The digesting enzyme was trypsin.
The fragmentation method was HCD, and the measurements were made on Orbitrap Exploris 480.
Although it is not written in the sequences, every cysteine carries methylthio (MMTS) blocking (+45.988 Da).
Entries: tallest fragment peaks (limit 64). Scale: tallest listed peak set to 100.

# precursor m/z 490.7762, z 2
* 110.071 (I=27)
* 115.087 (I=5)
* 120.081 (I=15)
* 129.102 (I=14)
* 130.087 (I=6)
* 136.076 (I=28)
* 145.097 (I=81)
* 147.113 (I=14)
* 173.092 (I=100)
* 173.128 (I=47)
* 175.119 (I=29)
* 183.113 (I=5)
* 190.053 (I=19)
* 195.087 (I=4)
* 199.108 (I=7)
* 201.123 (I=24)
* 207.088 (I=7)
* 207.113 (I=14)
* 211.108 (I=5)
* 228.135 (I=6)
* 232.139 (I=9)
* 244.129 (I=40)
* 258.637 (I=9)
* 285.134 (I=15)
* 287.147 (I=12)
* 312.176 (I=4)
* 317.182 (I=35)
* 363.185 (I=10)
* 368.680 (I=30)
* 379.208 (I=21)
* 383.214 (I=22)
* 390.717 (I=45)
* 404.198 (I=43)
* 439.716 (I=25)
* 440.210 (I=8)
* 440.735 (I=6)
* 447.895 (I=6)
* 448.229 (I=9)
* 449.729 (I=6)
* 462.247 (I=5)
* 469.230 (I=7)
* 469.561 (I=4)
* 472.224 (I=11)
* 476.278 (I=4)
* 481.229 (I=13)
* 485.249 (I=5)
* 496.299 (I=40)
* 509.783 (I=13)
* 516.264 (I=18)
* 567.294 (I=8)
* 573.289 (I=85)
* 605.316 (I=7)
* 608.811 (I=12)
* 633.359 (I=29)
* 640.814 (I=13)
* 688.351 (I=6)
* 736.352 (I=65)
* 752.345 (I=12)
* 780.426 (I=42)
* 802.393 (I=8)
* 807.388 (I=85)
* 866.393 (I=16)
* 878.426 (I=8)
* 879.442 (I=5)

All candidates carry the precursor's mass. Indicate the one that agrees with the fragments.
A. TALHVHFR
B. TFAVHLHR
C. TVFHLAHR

Choose C, TVFHLAHR.

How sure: 99%
Ions assigned:
173.128 a2
390.717 y6(2+)
780.426 y6
496.299 y4
317.182 y5(2+)
175.119 y1
633.359 y5
110.071 imm H
201.123 b2
383.214 y3
120.081 imm F
485.249 b4
183.113 b2-H2O
312.176 y2
Probable second peptide in the scan: TAAYGHFGR, 2+, precursor 490.24. Ions: b2 173.092, y2 232.139, b3 244.129, y3 379.208, y4 516.264, y5 573.289, y6 736.352, y7 807.388, y8 878.426